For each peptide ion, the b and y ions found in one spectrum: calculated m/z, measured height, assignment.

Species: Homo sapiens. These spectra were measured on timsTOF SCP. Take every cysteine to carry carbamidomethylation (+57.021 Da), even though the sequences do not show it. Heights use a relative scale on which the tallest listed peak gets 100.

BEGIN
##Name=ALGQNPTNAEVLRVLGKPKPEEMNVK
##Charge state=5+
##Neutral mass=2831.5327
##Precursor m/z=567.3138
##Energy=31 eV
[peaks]
* 242.150=48 b3
* 246.181=100 y2
* 370.208=60 b4
* 375.179=60 y6++
* 423.705=73 y7++
* 484.251=21 b5
* 491.265=57 y4
* 536.279=96 y9++
* 581.304=80 b6
* 600.326=12 y10++
* 682.352=39 b7
* 749.350=54 y6
* 796.395=33 b8
* 846.403=66 y7
* 881.502=77 b17++
* 994.076=32 b19++
* 1071.550=32 y9
* 1095.543=36 b11
END

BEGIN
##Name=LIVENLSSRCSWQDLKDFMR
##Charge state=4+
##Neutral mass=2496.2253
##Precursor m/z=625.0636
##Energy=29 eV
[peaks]
* 227.175=100 b2
* 348.679=76 y5++
* 405.221=44 y6++
* 453.228=53 y3
* 526.763=33 y8++
* 568.255=59 y4
* 696.350=32 y5
* 809.434=67 y6
* 864.901=57 y13++
* 908.417=66 y14++
* 924.461=30 y7
* 1021.980=92 y16++
* 1086.502=24 y17++
* 1325.631=47 y10
END

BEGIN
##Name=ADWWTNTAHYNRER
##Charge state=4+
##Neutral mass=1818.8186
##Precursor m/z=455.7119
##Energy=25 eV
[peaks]
* 373.151=66 b3
* 437.718=54 y6++
* 574.306=33 y4
* 580.781=57 y9++
* 631.305=83 y10++
* 724.345=100 y11++
END